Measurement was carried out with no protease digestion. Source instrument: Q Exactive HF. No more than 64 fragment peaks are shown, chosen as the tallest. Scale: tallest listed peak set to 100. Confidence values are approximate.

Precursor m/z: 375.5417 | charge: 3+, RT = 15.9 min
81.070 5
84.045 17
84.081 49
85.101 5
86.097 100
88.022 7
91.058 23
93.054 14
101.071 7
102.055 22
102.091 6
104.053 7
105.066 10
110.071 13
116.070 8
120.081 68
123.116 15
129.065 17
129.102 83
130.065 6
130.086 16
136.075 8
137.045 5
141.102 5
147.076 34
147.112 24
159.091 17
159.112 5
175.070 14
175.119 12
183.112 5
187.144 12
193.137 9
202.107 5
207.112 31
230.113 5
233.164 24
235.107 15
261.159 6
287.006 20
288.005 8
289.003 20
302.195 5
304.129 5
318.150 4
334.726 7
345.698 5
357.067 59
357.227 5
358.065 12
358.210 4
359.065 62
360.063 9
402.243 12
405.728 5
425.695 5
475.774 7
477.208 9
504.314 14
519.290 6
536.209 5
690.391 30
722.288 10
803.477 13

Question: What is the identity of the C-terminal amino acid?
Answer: Lysine, written K.

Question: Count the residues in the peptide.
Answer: Number of residues: 9.

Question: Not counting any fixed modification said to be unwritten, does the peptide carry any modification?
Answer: Nope.

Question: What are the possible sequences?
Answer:
* SSFLWKTQK: confident

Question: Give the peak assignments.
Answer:
147.112 y1
504.314 y4
690.391 y5
345.698 y5(2+)
803.477 y6
402.243 y6(2+)
475.774 y7(2+)
519.290 y8(2+)
175.070 b2
129.102 y1-18
130.086 y1-17
358.210 y3-18
304.129 b3-18
147.076 a2
84.045 immonium Q-17
84.081 immonium K-17
86.097 immonium L/I
101.071 immonium Q
120.081 immonium F
159.091 immonium W